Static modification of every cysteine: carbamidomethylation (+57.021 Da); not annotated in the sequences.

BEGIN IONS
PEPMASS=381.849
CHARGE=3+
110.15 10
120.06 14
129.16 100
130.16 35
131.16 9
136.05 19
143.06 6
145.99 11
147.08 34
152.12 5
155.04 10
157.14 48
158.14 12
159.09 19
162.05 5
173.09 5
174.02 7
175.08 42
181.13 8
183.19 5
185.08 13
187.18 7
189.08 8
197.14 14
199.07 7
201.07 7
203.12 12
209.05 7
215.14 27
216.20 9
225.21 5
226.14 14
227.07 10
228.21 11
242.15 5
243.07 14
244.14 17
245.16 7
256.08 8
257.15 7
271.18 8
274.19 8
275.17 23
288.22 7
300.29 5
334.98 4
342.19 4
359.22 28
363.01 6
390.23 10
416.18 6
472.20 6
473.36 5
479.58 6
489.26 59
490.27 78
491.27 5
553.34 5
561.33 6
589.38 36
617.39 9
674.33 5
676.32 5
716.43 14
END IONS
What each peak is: 147.08: y1, 275.17: y2, 244.14: b2, 359.22: b3, 589.38: b5, 129.16: y1-H2O, 226.14: b2-H2O, 342.19: b3-NH3, 490.27: b8-H2O++
Rank 1: KDDETLS[Phospho]KK [high, 90%]; alternatively KDDET[Phospho]LSKK [very low, 10%]
Localization is not certain.
Calculated mass: 1142.5220 Da

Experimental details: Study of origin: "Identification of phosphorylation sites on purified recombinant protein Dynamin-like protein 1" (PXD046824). The sample under study is from Homo sapiens. The study asks whether the mitochondrial fission GTPase Drp1 is phosphorylated at S579 by ERK2 kinase. Purified recombinant wild-type Drp1 or an S600D phosphomimetic mutant was phosphorylated in vitro by ERK2 and analysed by mass spectrometry to identify phosphorylation sites. Sample conditions: material: purified recombinant Drp1 protein; extract: in-gel trypsin digest. Instrument: Orbitrap Fusion. Fragment m/z values are accurate only to about 0.5.